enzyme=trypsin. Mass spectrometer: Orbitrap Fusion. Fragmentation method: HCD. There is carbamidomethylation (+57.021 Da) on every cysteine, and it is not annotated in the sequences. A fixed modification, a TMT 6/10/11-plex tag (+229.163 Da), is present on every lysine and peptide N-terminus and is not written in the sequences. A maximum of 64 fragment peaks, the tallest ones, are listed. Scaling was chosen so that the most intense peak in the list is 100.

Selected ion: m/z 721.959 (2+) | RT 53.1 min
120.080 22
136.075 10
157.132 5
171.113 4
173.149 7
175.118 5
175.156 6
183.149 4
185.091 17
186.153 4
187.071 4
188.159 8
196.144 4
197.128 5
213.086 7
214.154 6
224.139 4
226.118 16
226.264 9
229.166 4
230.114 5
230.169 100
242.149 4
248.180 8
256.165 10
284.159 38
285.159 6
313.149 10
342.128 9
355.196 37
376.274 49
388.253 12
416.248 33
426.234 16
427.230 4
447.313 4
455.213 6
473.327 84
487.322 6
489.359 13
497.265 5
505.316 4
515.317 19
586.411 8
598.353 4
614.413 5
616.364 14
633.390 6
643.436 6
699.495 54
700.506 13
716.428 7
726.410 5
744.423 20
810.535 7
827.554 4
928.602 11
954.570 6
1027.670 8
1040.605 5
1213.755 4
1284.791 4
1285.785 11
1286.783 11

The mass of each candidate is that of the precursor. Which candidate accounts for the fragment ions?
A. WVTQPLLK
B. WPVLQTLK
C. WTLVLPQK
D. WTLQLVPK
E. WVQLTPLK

Candidate A.

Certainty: secure
Peak labels:
376.274,y(1)
489.359,y(2)
699.495,y(4)
827.554,y(5)
928.602,y(6)
1027.670,y(7)
416.248,b(1)
515.317,b(2)
616.364,b(3)
744.423,b(4)
810.535,y(5)-NH3
598.353,b(3)-H2O
726.410,b(4)-H2O
388.253,a(1)
487.322,a(2)
716.428,a(4)
426.234,int. VTQP
230.169,intact tag